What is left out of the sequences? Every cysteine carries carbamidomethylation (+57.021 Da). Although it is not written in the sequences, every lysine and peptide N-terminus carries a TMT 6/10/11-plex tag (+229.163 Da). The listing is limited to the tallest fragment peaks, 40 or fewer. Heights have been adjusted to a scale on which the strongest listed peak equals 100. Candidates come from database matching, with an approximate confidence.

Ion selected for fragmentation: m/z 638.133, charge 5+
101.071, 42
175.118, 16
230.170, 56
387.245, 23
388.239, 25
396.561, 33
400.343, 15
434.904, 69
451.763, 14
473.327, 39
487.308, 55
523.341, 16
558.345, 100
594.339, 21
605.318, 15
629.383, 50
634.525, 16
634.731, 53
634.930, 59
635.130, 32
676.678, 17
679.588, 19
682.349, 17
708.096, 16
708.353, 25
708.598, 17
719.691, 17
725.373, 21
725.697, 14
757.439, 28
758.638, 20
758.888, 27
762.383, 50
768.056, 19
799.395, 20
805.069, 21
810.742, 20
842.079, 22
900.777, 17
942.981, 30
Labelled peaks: 473.327 y2 +PK; 387.245 y5(2+) +GSR; 451.763 y6(2+) +E; 594.339 y8(2+) +RE; 396.561 y8(3+); 434.904 y9(3+) +D; 725.373 y16(3+); 768.056 y17(3+) +Q; 810.742 y18(3+) +Q; 388.239 b2 +AS; 487.308 b3 +V; 558.345 b4 +A; 629.383 b5 +A; 757.439 b6 +Q; 942.981 b15(2+); 762.383 b18(3+) +DRE; 634.731 p-NH3(5+); 101.071 Q immonium; 230.170 whole tag; 634.930 p-NH3(5+) iso1; 635.130 p-NH3(5+) iso2
Leading candidate: ASVAAQQQEETQRVEDREEGSRPK, probability 90%
Modified residues: only the fixed ones
Elemental formula: C125[13C]8H222N40[15N]2O48
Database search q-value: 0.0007
Protein: RING-type E3 ubiquitin transferase (Zfp598, D3ZR64)
Position in protein: 348-371
Protein's organism: Rattus norvegicus
Precursor neutral mass: 3185.629 Da

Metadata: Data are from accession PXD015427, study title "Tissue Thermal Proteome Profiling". The material is from Rattus norvegicus. The enzyme used for digestion was trypsin. The peptide ions were fragmented by HCD; the mass spectrometer was Q Exactive.